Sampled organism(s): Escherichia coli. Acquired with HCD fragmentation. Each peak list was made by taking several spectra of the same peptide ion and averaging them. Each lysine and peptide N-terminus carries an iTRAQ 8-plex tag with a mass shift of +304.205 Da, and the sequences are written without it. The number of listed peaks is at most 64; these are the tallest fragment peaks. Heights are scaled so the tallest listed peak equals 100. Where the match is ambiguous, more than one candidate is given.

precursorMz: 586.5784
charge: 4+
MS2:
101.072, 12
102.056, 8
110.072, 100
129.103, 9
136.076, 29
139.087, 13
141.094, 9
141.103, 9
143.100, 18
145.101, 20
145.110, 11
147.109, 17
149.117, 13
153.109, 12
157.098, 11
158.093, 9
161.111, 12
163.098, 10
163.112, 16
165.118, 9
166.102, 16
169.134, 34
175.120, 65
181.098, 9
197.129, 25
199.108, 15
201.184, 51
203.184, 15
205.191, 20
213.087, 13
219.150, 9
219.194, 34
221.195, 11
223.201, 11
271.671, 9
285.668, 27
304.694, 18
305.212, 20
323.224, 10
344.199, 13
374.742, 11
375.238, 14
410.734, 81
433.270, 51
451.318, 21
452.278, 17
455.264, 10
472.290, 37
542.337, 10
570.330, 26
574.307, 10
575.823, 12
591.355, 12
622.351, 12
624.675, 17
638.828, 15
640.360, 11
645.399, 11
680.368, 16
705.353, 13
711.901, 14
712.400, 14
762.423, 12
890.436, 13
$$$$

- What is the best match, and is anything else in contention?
  FRPDTPEEYKPTVR - 0.99

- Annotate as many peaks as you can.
  immonium E at 102.06, immonium Y at 136.08, y1-NH3 at 158.09, y1 at 175.12, b2^2 at 304.69, tag ion at 305.21, y3 at 375.24, b4^2 at 410.73, b1 at 452.28, y4-NH3 at 455.26, y4 at 472.29, b7^2 at 574.31, b2-NH3 at 591.36, b10^3 at 624.68, b8^2 at 638.83, y9^2 at 711.90, y9^2 13C at 712.40, y10^2 at 762.42

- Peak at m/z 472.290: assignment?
  m/z 472.290 is identified as y4, representing the last 4 residues (PTVR), charge 1+.

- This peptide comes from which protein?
  Glutathione S-transferase GstA (gstA, P0A9D2), residues 113 to 126.